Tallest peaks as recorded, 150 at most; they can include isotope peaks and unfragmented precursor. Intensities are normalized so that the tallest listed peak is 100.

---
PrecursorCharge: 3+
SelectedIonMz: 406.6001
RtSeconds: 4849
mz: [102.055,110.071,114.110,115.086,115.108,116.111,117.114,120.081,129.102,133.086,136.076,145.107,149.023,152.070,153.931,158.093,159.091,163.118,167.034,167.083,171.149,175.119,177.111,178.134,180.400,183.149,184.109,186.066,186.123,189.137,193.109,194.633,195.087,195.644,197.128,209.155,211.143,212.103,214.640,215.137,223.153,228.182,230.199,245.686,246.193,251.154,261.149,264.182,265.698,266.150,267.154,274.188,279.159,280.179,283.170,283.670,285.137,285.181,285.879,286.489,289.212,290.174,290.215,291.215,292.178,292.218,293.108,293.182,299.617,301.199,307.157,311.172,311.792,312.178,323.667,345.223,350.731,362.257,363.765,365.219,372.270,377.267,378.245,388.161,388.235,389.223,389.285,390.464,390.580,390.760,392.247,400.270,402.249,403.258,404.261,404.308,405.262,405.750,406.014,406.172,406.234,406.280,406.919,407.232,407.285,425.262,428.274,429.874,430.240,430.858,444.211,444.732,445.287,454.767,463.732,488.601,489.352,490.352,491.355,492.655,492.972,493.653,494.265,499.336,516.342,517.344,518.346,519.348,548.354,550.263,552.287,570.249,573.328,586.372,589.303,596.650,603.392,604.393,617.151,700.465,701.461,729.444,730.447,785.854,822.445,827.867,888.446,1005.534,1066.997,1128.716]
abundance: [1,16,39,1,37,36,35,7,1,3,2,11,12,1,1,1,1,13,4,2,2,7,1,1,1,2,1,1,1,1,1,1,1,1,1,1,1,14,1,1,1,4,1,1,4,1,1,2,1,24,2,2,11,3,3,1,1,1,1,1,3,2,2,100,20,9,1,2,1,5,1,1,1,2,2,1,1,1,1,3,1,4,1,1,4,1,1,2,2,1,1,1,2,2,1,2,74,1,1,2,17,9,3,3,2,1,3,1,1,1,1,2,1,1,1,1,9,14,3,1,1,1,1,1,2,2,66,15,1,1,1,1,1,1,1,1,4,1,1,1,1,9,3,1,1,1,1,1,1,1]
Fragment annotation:
ion	m/z
y1	291.22
y2++	195.64
y3	489.35
y4	603.39
y5++	350.73
b1	292.18
b3	518.35
b5	729.44
y1-NH3	274.19
y2-H2O	372.27
y4-NH3	586.37
a1	264.18
a2	377.27
a3	490.35
internal-IP-CO	183.15
internal-PN-CO	184.11
internal-IP	211.14
internal-PN	212.10
internal-PNV	311.17
Imm-F	120.08
whole tag	145.11
reporter	114.11
reporter	115.11
reporter	116.11
reporter	117.11
y1 isotope	292.22
b1 isotope	293.18
a3 isotope	491.36
b3 isotope	519.35
y4 isotope	604.39
b5 isotope	730.45
Candidate peptides:
#1 (itraq4)-FIIPNVVK(itraq4) (confidence 0.99)
Chemical formula: C54[13C]6H100N12[15N]2O12
Precursor mass error: -0.2 ppm
Explained intensity: 57%
Bonds covered: 6 of 7
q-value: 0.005
From protein: L-lactate dehydrogenase A chain (LDHA, P00338)
Residues: 119-126
Species: Homo sapiens
Precursor neutral mass: 1216.778 Da
Order not fixed by the main ion series: none

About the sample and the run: The sample under study is from Homo sapiens. The sample: strain: HCT116; material: cells; health: colorectal cancer; itraq mix: metastatic clone (116, 117) vs non-metastatic parent clone (114, 115). Protein cleavage by trypsin. The experiment used LTQ Orbitrap Velos as its mass spectrometer.